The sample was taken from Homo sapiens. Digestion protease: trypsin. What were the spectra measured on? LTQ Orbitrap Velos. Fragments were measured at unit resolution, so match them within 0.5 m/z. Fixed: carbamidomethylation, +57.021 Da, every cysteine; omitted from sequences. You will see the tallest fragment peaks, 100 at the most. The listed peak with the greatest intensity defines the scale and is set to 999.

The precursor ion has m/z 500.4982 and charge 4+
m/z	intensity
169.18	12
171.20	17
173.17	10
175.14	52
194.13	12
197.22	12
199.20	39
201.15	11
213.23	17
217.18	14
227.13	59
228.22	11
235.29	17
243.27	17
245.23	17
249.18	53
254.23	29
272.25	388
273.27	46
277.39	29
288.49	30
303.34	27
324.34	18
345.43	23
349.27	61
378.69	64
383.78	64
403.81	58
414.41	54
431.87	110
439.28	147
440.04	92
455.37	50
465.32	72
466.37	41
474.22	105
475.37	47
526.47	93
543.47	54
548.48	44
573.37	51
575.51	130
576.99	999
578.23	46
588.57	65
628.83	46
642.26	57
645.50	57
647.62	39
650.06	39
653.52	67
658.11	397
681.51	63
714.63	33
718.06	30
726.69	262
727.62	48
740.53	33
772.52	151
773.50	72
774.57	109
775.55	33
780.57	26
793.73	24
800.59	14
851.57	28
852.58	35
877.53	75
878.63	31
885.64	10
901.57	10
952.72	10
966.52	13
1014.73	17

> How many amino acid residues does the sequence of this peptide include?
15 amino acid residues.

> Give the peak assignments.
y1 +R 175.14; y2 +P 272.25; y4 +WD 573.37; y8^2 526.47; b6 851.57; b10^2 645.50; b13^3 +HWD 576.99; a2 249.18

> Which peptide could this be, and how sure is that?
1. YIHWNHPVLEHWDPR | firm

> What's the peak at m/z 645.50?
The signal at m/z 645.50 is annotated b10^2: the first 10 residues (YIHWNHPVLE), charge 2+.

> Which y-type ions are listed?
y1, y2, y4 and y8.

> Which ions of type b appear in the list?
b6, b10 and b13.

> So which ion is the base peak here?
Peak m/z 576.99 -> b13^3: the first 13 residues (YIHWNHPVLEHWD), charge 3+.